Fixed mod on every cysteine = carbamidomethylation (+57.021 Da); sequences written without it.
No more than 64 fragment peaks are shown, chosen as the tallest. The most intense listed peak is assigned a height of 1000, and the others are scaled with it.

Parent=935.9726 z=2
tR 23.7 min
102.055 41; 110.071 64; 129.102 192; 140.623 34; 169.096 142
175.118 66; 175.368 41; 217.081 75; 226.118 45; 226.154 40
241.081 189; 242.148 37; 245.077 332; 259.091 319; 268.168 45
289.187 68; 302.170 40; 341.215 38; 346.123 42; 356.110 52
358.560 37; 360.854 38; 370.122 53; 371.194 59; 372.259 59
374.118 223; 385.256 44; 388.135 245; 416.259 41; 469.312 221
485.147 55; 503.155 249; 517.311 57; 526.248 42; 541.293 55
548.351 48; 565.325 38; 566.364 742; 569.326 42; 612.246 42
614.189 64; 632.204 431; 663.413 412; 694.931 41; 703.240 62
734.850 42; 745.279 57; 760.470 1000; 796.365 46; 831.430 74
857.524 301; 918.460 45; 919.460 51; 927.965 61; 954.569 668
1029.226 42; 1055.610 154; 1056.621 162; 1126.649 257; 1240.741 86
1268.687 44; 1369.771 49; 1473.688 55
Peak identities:
372.259 y3 +PKK
469.312 y4 +P
566.364 y5 +P
663.413 y6 +P
760.470 y7 +P
857.524 y8 +P
954.569 y9 +P
1055.610 y10 +T
1126.649 y11 +A
245.077 b2 +DE
374.118 b3 +E
503.155 b4 +E
632.204 b5 +E
745.279 b6 +I
129.102 y1-H2O
356.110 b3-H2O
485.147 b4-H2O
614.189 b5-H2O
217.081 a2
346.123 a3
226.154 PK internal
241.081 EE-H2O internal
259.091 EE internal
370.122 EEE-H2O internal
388.135 EEE internal
517.311 PPPPK internal
102.055 immonium E
1056.621 y10 isotope
Peptide candidates:
* DEEEEIATPPPPPPPKK, probability 99%
Cleavages seen: 13 of 16; Source protein: Stress-induced-phosphoprotein 1 (STIP1, P31948); Protein's organism: Homo sapiens

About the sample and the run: Species sampled: Homo sapiens. Experimental condition: run type: fraction series; strain: HCCLM3; material: cells; health: hepatocellular carcinoma; method: Q Exactive, data-dependent LC-MS/MS. Precursors were fragmented using HCD.